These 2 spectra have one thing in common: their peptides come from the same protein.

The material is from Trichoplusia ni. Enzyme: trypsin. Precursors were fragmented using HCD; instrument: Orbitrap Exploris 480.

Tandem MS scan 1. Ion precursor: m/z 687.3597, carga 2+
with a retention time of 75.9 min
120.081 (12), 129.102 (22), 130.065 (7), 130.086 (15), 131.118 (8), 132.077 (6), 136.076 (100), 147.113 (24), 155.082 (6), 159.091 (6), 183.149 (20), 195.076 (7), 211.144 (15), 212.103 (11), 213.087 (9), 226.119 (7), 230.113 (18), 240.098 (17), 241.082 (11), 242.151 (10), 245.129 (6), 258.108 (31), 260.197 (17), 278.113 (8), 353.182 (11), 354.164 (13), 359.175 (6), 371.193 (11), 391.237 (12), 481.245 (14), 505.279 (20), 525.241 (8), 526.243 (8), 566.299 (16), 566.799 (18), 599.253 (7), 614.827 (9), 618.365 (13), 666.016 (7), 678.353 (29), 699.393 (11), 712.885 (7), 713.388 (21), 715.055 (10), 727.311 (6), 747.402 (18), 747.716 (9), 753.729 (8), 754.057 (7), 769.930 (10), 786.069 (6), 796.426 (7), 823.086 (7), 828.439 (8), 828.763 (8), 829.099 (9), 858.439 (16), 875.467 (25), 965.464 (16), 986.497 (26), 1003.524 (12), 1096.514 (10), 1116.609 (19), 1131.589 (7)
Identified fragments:
m/z 129.10: y1-18
m/z 130.09: y1-17
m/z 147.11: y1
m/z 230.11: a2
m/z 240.10: b2-18
m/z 241.08: b2-17
m/z 242.15: int(LQ)
m/z 258.11: b2
m/z 260.20: y2
m/z 353.18: b3-18
m/z 354.16: b3-17
m/z 359.18: int(LNM)
m/z 371.19: b3
m/z 391.24: y3
m/z 481.25: b4-18
m/z 505.28: y4
m/z 618.37: y5
m/z 678.35: precursor-18^2
m/z 747.40: y6
m/z 858.44: y7-17
m/z 875.47: y7
m/z 965.46: b8-18
m/z 986.50: y8-17
m/z 1003.52: y8
m/z 1096.51: b9-18
m/z 1116.61: y9
Top candidate: QELQQELNMLK
Probability correct: 99%

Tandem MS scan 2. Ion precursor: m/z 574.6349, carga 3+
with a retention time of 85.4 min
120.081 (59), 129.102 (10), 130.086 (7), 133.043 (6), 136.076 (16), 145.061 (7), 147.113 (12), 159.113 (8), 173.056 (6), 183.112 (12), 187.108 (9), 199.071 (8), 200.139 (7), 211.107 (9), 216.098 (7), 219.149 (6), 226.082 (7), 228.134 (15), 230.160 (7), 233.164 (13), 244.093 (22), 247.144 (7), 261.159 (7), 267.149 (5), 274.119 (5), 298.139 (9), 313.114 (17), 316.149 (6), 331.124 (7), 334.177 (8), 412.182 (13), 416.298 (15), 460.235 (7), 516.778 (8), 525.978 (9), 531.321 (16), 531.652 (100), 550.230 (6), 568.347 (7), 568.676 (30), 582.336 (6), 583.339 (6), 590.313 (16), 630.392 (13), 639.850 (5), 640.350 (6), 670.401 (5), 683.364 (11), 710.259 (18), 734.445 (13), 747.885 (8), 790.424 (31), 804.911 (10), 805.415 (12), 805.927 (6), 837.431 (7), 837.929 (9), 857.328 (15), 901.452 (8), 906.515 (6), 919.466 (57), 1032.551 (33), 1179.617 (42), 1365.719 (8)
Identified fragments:
m/z 120.08: immonium F
m/z 129.10: y1-18
m/z 130.09: y1-17
m/z 133.04: immonium C(cam)
m/z 147.11: y1
m/z 159.11: int(SV-28)
m/z 187.11: int(SV)
m/z 200.14: a2
m/z 211.11: b2-17
m/z 216.10: int(NE-28)
m/z 219.15: int(VF-28)
m/z 226.08: int(NE-18)
m/z 228.13: b2
m/z 233.16: int(FI-28)
m/z 244.09: int(NE)
m/z 247.14: int(VF)
m/z 261.16: int(FI)
m/z 298.14: int(ESV-18)
m/z 313.11: int(NES-18)
m/z 316.15: int(ESV)
m/z 331.12: int(NES)
m/z 334.18: int(SVF)
m/z 416.30: y3
m/z 460.24: y7^2
m/z 516.78: y8^2
m/z 531.32: y4
m/z 550.23: int(FIEC[Carbamidomethyl])
m/z 590.31: y9^2
m/z 630.39: y5
m/z 639.85: y10^2
m/z 640.35: y10^2+i
m/z 683.36: y11^2
m/z 747.89: y12^2
m/z 790.42: y6
m/z 804.91: y13^2
m/z 805.42: y13^2+i
m/z 901.45: y7-18
m/z 919.47: y7
m/z 1032.55: y8
m/z 1179.62: y9
m/z 1365.72: y11
Top candidate: INESVFIEC[Carbamidomethyl]VDRIK
Probability correct: 99%

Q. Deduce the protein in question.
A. RNA helicase (LOC113502214, A0A7E5WGD4).

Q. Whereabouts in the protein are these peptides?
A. INESVFIECVDRIK (773-786), QELQQELNMLK (814-824).

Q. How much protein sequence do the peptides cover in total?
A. 25 of 1030 amino acid residues (2%).